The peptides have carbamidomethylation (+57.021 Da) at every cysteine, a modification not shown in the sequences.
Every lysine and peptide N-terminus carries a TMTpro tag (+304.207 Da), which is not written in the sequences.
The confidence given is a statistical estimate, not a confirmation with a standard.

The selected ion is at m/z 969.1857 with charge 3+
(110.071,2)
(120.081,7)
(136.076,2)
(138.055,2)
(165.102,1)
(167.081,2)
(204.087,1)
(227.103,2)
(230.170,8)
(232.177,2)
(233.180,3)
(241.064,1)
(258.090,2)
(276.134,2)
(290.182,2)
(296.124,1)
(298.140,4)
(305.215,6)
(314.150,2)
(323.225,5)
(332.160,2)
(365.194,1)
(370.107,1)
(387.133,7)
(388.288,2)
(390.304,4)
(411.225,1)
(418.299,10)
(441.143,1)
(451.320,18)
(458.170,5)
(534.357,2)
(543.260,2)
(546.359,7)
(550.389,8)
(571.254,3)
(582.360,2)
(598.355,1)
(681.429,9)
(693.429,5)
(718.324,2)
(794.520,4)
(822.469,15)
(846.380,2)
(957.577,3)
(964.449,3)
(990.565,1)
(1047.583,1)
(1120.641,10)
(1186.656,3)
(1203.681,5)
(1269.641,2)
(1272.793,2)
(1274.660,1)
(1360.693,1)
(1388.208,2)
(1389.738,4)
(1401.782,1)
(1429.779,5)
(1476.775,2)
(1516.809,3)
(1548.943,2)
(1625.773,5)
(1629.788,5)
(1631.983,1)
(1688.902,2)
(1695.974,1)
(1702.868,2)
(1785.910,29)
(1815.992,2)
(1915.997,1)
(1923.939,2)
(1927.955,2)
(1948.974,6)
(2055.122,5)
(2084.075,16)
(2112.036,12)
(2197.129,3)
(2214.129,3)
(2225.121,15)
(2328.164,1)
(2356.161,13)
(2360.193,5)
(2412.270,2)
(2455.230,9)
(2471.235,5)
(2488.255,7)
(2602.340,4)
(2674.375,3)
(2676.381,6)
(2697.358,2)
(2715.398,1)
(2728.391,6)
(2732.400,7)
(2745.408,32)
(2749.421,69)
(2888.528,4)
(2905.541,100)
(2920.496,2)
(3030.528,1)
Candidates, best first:
* LQFEPAGRPESPGDYYLMVK | almost certain, 99%
Mods: only the fixed ones; Formula: C121[13C]14H207N27[15N]4O37S; Calculated mass: 2904.5341 Da; Error: +0.4 ppm; Explained intensity: 60%; Protein: Exonuclease 3'-5' domain-containing protein 2 (Exd2, B2GUW4); Position in protein: 424-443; Neutral mass: 2904.535 Da
Ion assignments:
  120.08 imm(F)
  136.08 imm(Y)
  227.10 int. EP
  276.13 int. QF
  298.14 int. EPA
  305.22 cleaved tag
  390.30 a1
  418.30 b1
  451.32 y1
  546.36 b2
  550.39 y2
  681.43 y3
  693.43 b3
  794.52 y4
  822.47 b4
  957.58 y5
  990.57 b6
  1047.58 b7
  1120.64 y6
  1186.66 b8-NH3
  1203.68 b8
  1389.74 y9
  1401.78 a10
  1429.78 b10
  1476.78 y10
  1516.81 b11
  1702.87 y12
  1785.91 b14
  1916.00 y14
  1948.97 b15
  2084.08 y16
  2112.04 b16
  2197.13 a17
  2225.12 b17
  2328.16 a18
  2356.16 b18
  2360.19 y18
  2455.23 b19
  2471.24 y19-NH3
  2488.26 y19
  2905.54 p

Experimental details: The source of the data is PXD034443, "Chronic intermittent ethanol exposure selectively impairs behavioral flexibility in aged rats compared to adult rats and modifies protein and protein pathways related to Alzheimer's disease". Organism(s): Rattus norvegicus. Experimental condition: material: hippocampus; time: young adult (8 weeks old at start); tmt mix: ethanol gavage and water gavage rats; fraction: 7. Digested with trypsin. Acquisition instrument: Q Exactive HF.